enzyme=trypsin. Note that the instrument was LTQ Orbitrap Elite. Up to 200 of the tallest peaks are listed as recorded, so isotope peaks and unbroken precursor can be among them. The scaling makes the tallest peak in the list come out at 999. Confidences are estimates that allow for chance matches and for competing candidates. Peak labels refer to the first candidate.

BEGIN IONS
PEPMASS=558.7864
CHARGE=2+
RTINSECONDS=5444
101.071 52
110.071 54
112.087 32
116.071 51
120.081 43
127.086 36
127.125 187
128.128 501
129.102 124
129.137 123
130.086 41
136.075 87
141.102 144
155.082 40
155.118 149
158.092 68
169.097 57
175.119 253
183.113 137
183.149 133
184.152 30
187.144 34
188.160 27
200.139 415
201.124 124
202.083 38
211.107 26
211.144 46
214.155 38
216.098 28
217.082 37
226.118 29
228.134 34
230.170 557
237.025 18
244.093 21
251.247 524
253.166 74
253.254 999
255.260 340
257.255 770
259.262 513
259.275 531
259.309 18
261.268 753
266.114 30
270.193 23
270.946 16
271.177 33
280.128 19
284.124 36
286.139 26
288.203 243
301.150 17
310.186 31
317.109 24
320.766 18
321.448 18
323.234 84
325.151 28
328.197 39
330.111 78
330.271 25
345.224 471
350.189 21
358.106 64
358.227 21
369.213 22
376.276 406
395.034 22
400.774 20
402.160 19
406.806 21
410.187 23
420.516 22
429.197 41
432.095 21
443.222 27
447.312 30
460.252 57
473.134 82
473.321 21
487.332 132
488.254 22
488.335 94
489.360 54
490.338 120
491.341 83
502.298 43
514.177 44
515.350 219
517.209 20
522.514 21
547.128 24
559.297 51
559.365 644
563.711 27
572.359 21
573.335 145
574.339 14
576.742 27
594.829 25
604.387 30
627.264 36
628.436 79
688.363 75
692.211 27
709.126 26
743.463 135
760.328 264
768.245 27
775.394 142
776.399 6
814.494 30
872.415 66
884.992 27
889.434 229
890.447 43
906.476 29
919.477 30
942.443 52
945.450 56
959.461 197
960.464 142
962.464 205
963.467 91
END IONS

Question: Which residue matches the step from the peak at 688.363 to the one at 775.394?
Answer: It works out to 87.031, which fits serine (S) (residue mass 87.032).

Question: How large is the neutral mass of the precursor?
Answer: 1115.558 Da, the result of (m/z minus 1.00728) times 2.

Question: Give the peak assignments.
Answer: y_1 at 175.119, y_2 at 288.203, y_3 at 345.224, y_4 at 460.252, y_5 at 573.335, y_6 at 688.363, y_7 at 775.394, y_8 at 889.434, b_2 at 228.134, b_9 at 942.443, y_1-NH3 at 158.092, y_2-H2O at 270.193, y_2-NH3 at 271.177, y_3-NH3 at 328.197, y_4-NH3 at 443.222, y_8-NH3 at 872.415, b_2-NH3 at 211.107, b_3-NH3 at 325.151, a_2 at 200.139, immonium R-NH3 at 112.087, y_5 M+1 at 574.339, y_7 M+1 at 776.399

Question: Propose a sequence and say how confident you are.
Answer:
1. NLNSDLDGLR 0.99

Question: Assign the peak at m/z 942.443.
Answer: At m/z 942.443: b_9, corresponding to the first 9 residues (NLNSDLDGL), charge 1+.

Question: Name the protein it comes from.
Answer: Myosin heavy chain (MHC, Q9U0S7), residues 1099 to 1108; number of other genes with the same peptide: 1.

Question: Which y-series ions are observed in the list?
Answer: y1, y2, y3, y4, y5, y6, y7 and y8.